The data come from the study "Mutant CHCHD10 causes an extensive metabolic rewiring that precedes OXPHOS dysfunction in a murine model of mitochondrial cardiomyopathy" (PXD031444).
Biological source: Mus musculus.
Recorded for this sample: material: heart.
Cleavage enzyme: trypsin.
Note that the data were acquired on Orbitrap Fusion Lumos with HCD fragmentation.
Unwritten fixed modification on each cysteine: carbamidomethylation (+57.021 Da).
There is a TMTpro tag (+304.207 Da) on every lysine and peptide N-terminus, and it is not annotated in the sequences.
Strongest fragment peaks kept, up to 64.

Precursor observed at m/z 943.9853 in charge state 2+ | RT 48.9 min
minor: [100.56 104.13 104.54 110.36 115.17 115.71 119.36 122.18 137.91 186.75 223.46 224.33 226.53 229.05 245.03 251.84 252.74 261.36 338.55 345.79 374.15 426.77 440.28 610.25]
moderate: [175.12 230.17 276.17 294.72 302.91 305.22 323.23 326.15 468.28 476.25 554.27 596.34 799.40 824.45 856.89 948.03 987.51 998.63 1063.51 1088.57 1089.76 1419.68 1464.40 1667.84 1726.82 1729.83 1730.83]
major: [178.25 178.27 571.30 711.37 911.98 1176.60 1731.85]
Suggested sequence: YQDLYTVEPNNAR - secure, 99%
Elemental formula: C77[13C]7H128N20[15N]2O27 | Calculated monoisotopic mass: 1885.9495 Da | Bond coverage: 8 of 12 | From protein: Voltage-dependent calcium channel subunit alpha-2/delta-1 (Cacna2d1, O08532) | Location: 64-76 | Organism: Mus musculus
Annotation:
y1: 175.12
cleaved tag: 305.22
internal PNN: 326.15
a1: 440.28
b1: 468.28
y5-NH3: 554.27
y5: 571.30
b2: 596.34
b3: 711.37
y7: 799.40
b4: 824.45
b5: 987.51
y9: 1063.51
b6: 1088.57
y10: 1176.60
y12: 1419.68